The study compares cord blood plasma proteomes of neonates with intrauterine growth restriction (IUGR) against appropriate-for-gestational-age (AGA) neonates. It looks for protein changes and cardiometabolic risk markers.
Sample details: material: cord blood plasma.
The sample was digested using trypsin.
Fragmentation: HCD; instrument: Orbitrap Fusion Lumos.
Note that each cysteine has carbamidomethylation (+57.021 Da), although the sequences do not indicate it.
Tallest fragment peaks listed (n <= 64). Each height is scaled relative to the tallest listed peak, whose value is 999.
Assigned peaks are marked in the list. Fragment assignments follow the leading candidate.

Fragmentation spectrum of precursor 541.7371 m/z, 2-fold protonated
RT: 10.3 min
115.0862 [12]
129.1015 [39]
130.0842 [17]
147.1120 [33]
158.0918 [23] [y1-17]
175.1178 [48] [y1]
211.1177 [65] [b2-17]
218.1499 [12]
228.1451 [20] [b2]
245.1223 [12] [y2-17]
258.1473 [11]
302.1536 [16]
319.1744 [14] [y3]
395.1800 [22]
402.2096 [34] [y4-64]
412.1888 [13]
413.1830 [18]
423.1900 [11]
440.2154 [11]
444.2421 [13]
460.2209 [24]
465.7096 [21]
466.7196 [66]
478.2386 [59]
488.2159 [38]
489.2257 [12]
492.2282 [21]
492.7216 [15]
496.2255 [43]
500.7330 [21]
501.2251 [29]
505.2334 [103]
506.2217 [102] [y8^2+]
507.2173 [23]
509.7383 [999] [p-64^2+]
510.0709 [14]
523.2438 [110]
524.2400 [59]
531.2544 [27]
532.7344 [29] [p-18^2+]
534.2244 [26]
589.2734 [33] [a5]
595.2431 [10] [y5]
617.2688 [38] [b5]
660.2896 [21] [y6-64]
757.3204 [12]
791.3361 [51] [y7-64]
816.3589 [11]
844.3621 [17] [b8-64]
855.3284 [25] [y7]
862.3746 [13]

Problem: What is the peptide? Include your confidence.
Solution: {"ARMEEM(+15.99)GSR": "99%"}

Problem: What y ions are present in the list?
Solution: y1, y3, y5, y7 and y8.

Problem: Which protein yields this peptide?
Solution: Apolipoprotein E (APOE, P02649), residues 234 to 242.

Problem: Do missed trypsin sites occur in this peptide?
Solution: Missed after R2; count 1.

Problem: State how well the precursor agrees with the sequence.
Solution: The calculated m/z is 541.7395, so the error is -4.4 ppm.